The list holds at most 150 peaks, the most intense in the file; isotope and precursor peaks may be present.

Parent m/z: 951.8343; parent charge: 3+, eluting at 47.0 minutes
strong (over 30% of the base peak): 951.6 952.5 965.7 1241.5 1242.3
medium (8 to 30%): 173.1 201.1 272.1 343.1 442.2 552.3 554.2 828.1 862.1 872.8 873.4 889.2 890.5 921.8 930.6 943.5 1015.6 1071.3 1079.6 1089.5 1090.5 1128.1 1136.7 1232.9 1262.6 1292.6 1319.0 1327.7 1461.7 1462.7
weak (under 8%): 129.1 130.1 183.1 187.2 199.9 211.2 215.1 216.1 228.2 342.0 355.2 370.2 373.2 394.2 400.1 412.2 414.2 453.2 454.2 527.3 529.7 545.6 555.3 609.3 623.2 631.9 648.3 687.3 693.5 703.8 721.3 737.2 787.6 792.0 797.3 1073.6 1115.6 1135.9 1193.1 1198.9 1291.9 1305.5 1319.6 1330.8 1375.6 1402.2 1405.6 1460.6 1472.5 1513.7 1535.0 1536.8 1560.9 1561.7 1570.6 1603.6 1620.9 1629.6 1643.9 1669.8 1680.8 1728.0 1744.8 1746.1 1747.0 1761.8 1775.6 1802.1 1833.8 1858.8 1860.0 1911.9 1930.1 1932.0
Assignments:
mz,ion
930.6,y8
529.7,y10^2 +GA
1115.6,y11 +G
1262.6,y12 +F
631.9,y12^2
1375.6,y13 +I
1744.8,y17
873.4,y17^2
1858.8,y18 +N
1930.1,y19 +A
965.7,y19^2
1135.9,y22^2 +NQV
1241.5,y24^2 +PL
828.1,y24^3
1291.9,y25^2 +T
201.1,b2 +TV
272.1,b3 +A
373.2,b4 +T
187.2,b4^2
129.1,y1-H2O
687.3,y6-H2O
1728.0,y17-NH3
1911.9,y19-H2O
183.1,b2-H2O
355.2,b4-H2O
787.6,b16-H2O^2
173.1,a2
Interpretation: TVATPLNQVANPNSAIFGGAKPREGSEK - 0.90
PTMs: none; Formula: C123H201N37O41; Monoisotopic mass: 2852.4781 Da; Error: +1.1 ppm; Explained intensity: 29%; Bond coverage: 12 of 27; From protein: Eukaryotic translation initiation factor 4H (eif4h.S, Q6PAA5); Protein positions: 219-246; Observed mass: 2852.481 Da; Order not shown by the fragments: T1-V2, P5-L6, N7-V9, P12-A15, G19-A20, K21-K28

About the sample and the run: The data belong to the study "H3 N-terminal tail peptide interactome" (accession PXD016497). The sample was prepared from Xenopus laevis. The enzyme used for digestion was trypsin. Acquisition: HCD on Orbitrap Fusion. Low-resolution MS/MS; allow 0.5 m/z on fragment masses.